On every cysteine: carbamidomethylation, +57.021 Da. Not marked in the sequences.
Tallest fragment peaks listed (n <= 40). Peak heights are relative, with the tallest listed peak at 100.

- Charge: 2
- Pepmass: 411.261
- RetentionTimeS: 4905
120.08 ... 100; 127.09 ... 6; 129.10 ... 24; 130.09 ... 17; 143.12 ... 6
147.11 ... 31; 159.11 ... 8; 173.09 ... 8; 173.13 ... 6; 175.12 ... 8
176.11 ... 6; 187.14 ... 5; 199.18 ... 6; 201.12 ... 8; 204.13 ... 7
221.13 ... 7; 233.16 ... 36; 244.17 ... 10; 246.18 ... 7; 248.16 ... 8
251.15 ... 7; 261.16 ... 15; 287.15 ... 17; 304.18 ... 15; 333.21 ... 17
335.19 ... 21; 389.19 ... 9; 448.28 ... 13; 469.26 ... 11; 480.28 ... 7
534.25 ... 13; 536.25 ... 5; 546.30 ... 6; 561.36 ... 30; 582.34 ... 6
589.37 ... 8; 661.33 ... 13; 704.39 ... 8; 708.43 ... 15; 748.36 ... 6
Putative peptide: LFIISTK
Conf.: near certain
Modifications: none | Monoisotopic mass: 820.5058 Da | Explained intensity: 58% | Bond coverage: 6 of 6 | Measured neutral mass: 820.507 Da | Residues whose order the peaks leave open: none
Matched peaks: 120.08 (F immonium), 129.10 (y1-H2O), 130.09 (y1-NH3), 147.11 (y1), 173.13 (internal IS-CO), 201.12 (internal IS), 233.16 (a2), 248.16 (y2), 261.16 (b2), 335.19 (y3), 448.28 (y4), 561.36 (y5), 708.43 (y6)

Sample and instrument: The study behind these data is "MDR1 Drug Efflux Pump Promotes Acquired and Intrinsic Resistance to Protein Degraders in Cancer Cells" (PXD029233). Source species: Homo sapiens. The sample: strain: SUM159; material: cancer cells; resistance: MZ1-resistant; extract: total proteome. Peptides were generated by digestion with trypsin. The experiment used HCD for fragmentation.